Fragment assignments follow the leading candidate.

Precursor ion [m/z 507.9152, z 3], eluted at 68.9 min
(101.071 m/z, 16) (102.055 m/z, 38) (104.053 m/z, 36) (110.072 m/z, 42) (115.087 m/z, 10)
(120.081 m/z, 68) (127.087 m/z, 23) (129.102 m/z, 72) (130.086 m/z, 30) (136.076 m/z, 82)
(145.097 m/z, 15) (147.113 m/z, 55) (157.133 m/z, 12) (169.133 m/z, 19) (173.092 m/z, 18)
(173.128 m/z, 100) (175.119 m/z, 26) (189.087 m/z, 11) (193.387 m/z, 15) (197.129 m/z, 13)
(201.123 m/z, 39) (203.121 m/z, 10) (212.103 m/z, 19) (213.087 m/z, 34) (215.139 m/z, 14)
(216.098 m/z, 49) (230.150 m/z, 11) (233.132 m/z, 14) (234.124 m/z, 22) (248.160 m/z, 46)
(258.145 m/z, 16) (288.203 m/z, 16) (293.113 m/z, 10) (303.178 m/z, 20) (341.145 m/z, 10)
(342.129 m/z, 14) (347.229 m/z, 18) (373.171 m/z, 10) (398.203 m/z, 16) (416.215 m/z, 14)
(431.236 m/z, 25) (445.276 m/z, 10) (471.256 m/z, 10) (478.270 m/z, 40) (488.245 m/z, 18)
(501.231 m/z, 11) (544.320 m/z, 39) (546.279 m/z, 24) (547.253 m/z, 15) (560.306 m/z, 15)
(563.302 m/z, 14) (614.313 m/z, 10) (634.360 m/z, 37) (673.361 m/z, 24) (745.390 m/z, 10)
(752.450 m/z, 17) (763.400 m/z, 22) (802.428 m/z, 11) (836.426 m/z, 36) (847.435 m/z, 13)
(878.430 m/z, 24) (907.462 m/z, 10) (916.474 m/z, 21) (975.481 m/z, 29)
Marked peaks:
147.113 → y1+ +K
248.160 → y2+ +T
347.229 → y3+ +V
478.270 → y4+ +M
634.360 → y6+ +GV
763.400 → y7+ +E
878.430 → y8+ +D
975.481 → y9+ +P
488.245 → y9++
201.123 → b2+ +SL
416.215 → b4+ +TN
547.253 → b5+ +M
129.102 → y1-H2O+
130.086 → y1-NH3+
230.150 → y2-H2O+
560.306 → y5-NH3+
745.390 → y7-H2O+
398.203 → b4-H2O+
173.128 → a2+
342.129 → int(PDE)
431.236 → int(VMVT)
102.055 → imm E
104.053 → imm M
First choice: SLTNMPDEGVMVTK (confident, 99%)
Chemical formula: C63H108N16O23S2 | Calculated mass: 1520.7215 Da | Error: +1.5 ppm | Intensity explained: 46% | Bond coverage: 10 of 13 | Organism: Homo sapiens | Precursor neutral mass: 1520.724 Da | Stretches of unproven order: S1-L2, T3-N4, G9-V10

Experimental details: The material is from Homo sapiens. Sample details: material: saliva; clinical group: healthy; fraction: 6. The data were collected using HCD fragmentation.